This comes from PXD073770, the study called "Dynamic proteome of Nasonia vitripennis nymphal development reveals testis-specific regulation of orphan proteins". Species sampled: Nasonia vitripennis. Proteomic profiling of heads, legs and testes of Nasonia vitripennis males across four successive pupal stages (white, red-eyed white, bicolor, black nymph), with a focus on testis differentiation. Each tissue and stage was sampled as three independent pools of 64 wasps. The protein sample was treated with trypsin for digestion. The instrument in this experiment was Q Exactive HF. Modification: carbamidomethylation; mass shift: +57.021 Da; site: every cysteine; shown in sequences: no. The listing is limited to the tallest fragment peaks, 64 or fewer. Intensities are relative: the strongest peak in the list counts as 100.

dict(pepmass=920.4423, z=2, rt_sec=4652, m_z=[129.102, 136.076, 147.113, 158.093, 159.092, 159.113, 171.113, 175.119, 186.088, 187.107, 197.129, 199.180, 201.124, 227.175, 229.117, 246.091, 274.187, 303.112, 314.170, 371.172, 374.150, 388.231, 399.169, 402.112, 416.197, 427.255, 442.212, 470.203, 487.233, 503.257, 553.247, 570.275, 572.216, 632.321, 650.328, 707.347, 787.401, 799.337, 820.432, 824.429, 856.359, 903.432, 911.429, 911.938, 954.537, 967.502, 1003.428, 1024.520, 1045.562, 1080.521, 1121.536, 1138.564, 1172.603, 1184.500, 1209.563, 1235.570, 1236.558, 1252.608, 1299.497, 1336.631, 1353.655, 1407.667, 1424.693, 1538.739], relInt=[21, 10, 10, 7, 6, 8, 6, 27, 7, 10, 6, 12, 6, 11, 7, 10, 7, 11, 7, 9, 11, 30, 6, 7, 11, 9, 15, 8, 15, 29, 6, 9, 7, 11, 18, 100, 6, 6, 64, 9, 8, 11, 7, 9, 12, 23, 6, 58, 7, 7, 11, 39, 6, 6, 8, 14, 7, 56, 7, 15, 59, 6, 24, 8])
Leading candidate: LGMNATNNGFLGFDNVR
P(correct): 99%
Modifications: none | Molecular formula: C79H122N24O25S | Precursor mass error: -1.8 ppm | Explained intensity: 74% | Backbone bonds with an ion: 15 of 16 | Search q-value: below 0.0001 | Protein match: Acyl-coenzyme A oxidase (A0A7M7G294) | Residues: 259-275 | Protein's organism: Nasonia vitripennis | Residues the ladder does not order: L1-G2
What each peak is: y1-NH3 158.093, b2 171.113, y1 175.119, int(NA) 186.088, int(MN) 246.091, y2 274.187, int(GMN) 303.112, int(GMNA) 374.150, y3 388.231, b4-NH3 399.169, b4 416.197, b5-NH3 470.203, b5 487.233, y4 503.257, b6-H2O 570.275, y5-H2O 632.321, y5 650.328, y6 707.347, b8-NH3 799.337, y7 820.432, b9-NH3 856.359, p-NH3++ 911.938, y8 967.502, b10-NH3 1003.428, y9 1024.520, y10-NH3 1121.536, y10 1138.564, y11-NH3 1235.570, y11 1252.608, y12-NH3 1336.631, y12 1353.655, y13-NH3 1407.667, y13 1424.693, y14 1538.739